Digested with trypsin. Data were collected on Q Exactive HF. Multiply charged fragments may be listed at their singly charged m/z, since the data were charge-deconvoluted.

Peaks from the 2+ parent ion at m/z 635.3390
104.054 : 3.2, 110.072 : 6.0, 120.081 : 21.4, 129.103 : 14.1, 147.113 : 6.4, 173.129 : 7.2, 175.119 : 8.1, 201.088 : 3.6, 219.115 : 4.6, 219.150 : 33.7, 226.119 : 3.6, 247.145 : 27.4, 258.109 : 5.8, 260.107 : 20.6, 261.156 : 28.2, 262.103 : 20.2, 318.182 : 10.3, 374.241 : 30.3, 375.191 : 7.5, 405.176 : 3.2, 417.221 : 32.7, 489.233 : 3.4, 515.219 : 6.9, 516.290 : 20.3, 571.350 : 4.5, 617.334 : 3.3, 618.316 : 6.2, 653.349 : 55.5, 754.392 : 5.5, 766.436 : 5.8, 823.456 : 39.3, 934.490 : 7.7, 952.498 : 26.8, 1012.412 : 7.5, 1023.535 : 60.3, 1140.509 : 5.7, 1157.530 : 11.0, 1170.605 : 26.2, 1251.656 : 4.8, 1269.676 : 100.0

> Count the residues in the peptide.
12 residues.

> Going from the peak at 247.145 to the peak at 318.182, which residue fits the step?
Subtraction gives 71.037, which matches the residue mass of alanine (A) (71.037).

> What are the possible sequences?
- VFAEGIHVGGQR - 99%

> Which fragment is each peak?
  1269.676 prec
  1023.535 y10
  653.349 y6
  823.456 y8
  219.150 a2
  417.221 y4
  247.145 b2
  952.498 y9
  1170.605 y11
  120.081 Imm-F
  516.290 y5
  318.182 b3
  175.119 y1
  934.490 y9-H2O
  110.072 Imm-H
  258.109 AEG internal
  766.436 y7
  754.392 b7
  219.115 FA internal
  201.088 AE internal
  617.334 b6
  405.176 FAEG internal

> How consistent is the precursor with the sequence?
That is an error of +0.7 ppm, since the calculated m/z is 635.3386.

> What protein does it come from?
Profilin (SMACR_00958, A0A8S8ZRR2), residues 63 to 74.

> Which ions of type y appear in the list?
y1, y4, y5, y6, y7, y8, y9, y10 and y11.